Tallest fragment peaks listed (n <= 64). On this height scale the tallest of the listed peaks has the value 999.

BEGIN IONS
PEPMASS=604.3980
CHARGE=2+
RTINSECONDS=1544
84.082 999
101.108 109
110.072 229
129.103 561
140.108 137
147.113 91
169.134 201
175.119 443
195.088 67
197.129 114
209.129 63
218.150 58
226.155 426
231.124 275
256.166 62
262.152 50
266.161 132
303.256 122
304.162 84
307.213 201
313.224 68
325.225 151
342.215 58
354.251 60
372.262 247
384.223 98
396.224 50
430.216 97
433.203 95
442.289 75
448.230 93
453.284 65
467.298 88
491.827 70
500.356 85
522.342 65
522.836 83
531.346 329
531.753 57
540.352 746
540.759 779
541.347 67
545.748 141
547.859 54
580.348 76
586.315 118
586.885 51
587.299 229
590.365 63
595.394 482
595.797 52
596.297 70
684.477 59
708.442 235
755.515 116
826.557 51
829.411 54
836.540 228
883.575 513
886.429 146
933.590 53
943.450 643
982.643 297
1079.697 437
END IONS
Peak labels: 84.082: immonium K-17; 101.108: a1; 129.103: y1-18; 147.113: y1; 169.134: internal-PV-28; 197.129: internal-PV; 209.129: b2-17; 226.155: b2; 256.166: internal-AK[+56.0262]; 307.213: b3-18; 313.224: internal-K[+56.0262]K; 325.225: b3; 354.251: y3-18; 372.262: y3; 384.223: internal-GAAK[+56.0262]; 396.224: internal-PVGAA; 442.289: y8^2; 453.284: b5; 467.298: b9^2; 491.827: y9^2; 500.356: y4; 522.342: b10-18^2; 522.836: b10-17^2; 531.346: b10^2; 540.352: y10^2; 580.348: internal-PVGAAK[+56.0262]; 595.394: parent-18^2; 684.477: y5; 708.442: b7; 755.515: y6; 826.557: y7; 836.540: b8; 883.575: y8; 933.590: b9; 982.643: y9; 1079.697: y10
Leading candidate: KPVGAAK[+56.0262]KPKK, 0.90
PTMs: propionylation on K7
Theoretical neutral mass: 1206.7812 Da
Precursor mass error: +0.2 ppm
Explained intensity: 63%
Backbone bonds with an ion: 10 of 10
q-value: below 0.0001
Observed mass: 1206.781 Da
Order not shown by the fragments: none

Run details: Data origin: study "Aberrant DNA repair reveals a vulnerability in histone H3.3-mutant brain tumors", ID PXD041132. Taxon: Homo sapiens. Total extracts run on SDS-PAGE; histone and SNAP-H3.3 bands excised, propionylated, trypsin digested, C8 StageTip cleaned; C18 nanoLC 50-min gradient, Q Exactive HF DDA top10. Enzyme used for proteolysis: trypsin. Mass spectrometer: Q Exactive HF. Fragmentation method: HCD.